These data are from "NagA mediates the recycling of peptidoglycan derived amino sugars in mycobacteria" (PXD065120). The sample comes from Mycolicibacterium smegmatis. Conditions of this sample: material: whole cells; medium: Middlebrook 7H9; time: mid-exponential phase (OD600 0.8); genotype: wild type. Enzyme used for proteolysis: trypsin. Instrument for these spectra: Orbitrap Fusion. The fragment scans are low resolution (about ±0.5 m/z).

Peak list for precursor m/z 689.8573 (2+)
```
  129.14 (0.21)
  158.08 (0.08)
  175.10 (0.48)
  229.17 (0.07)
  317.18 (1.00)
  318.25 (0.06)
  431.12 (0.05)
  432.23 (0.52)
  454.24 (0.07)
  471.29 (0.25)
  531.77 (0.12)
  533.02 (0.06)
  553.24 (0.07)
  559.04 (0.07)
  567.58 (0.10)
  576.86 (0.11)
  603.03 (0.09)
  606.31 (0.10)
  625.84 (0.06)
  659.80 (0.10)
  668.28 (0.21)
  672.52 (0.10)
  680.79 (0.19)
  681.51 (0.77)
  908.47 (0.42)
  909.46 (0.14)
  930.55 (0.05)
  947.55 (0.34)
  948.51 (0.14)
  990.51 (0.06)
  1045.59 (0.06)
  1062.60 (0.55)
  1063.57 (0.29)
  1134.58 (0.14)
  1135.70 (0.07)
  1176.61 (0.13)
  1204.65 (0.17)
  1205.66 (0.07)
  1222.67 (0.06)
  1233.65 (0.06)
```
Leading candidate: KVSRPTYDDAAR - 99%
Bond coverage: 6 of 11 | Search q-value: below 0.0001 | Precursor neutral mass: 1377.700 Da
Annotation:
317.18: y_3
1062.60: b_9
432.23: y_4
175.10: y_1
908.47: y_8
947.55: b_8
1063.57: b_9 iso1
471.29: b_4
680.79: precursor-H2O++
1204.65: b_11
1134.58: y_10-NH3
948.51: b_8 iso1
909.46: y_8 iso1
1176.61: a_11
531.77: b_9++
567.58: b_10++ or y_10-H2O++
603.03: b_11++
158.08: y_1-NH3
1135.70: y_10-NH3 iso1
229.17: y_2-NH3
1205.66: b_11 iso1
454.24: b_4-NH3
1233.65: y_11-NH3
625.84: y_11++
533.02: y_9++
1045.59: b_9-NH3
930.55: b_8-NH3